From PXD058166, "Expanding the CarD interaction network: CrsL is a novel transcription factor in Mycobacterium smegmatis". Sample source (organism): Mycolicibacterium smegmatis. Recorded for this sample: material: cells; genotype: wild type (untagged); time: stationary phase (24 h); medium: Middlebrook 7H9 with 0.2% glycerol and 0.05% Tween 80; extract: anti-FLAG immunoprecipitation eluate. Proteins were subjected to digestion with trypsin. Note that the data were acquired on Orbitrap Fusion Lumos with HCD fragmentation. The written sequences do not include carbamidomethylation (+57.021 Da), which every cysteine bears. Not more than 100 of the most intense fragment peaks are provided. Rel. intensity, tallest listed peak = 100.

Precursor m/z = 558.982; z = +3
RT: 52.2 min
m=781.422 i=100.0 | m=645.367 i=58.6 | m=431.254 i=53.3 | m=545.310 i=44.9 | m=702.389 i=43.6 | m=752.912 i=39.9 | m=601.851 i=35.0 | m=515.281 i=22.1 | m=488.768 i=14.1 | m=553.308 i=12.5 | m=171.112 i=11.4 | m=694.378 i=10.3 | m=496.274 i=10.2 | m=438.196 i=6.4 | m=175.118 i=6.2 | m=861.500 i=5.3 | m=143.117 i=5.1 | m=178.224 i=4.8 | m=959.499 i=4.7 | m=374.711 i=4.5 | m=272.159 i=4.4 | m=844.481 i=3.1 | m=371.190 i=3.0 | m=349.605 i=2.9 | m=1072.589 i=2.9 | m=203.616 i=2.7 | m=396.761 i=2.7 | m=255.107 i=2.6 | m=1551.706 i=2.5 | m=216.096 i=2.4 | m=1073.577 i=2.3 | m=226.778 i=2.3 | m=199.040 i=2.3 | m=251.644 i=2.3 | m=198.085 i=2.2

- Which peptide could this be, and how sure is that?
  #1 LGTNSLLDINVFGRR | 0.99

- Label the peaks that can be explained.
  143.117 (a_2); 171.112 (b_2); 175.118 (y_1); 198.085 (int(TN-18)); 216.096 (int(TN)); 272.159 (b_3); 374.711 (y_6^2); 431.254 (y_7^2); 488.768 (y_8^2); 545.310 (y_9^2); 553.308 (p-17^3); 601.851 (y_10^2); 645.367 (y_11^2); 702.389 (y_12^2); 752.912 (y_13^2); 781.422 (y_14^2); 844.481 (y_7-17); 861.500 (y_7); 959.499 (y_8-17); 1072.589 (y_9-17)

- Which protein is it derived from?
  Succinate dehydrogenase flavoprotein subunit (sdhA, I7FYK4), residues 396 to 410.

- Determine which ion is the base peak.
  m/z 781.422: y_14^2, the last 14 residues (GTNSLLDINVFGRR), charge 2+.